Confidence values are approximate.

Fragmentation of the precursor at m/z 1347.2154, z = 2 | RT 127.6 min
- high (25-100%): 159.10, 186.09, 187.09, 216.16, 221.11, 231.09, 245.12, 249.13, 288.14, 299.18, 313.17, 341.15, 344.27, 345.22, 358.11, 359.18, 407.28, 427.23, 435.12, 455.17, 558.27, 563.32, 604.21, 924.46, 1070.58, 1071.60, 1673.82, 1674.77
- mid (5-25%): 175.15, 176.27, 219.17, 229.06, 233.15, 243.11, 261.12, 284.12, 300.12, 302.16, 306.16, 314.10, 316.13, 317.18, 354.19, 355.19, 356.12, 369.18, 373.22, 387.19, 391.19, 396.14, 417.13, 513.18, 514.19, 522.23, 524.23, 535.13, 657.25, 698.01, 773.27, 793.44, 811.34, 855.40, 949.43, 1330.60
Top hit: FTGEVSLTGQPFVMEPSKTVGQLLK
How sure: 90%
Other contenders: n/a
Mods: none | Formula: C122H197N29O37S | Monoisotopic mass: 2692.4146 Da | Mass error: +0.6 ppm | Share of listed intensity explained: 34% | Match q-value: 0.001 | From protein: Elongation factor Ts (tsf, P0A6P3) | Order not fixed by the main ion series: F1-T2, V5-Q10, P11-V13, M14-E15, P16-T19, G21-Q22, L23-K25
Ion assignments: 221.11 (a2+), 231.09 (b2-H2O+), 243.11 (y2-NH3+), 249.13 (b2+), 288.14 (b3-H2O+), 306.16 (b3+), 355.19 (y3-H2O+), 373.22 (y3+), 417.13 (b4-H2O+), 435.12 (b4+), 558.27 (y5+), 657.25 (y6+), 1070.58 (y10+), 1071.60 (y10+ M+1), 1330.60 (y12+), 1673.82 (y15+), 1674.77 (y15+ M+1)

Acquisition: The analysed material came from Escherichia coli. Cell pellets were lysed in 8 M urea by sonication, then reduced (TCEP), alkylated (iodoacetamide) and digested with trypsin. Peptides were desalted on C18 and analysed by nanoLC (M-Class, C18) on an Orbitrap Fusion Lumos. Sample conditions: material: cells. Proteins were proteolysed with trypsin. The measurements were made on Orbitrap Fusion Lumos. Expect fragment mass errors of up to 0.5 m/z.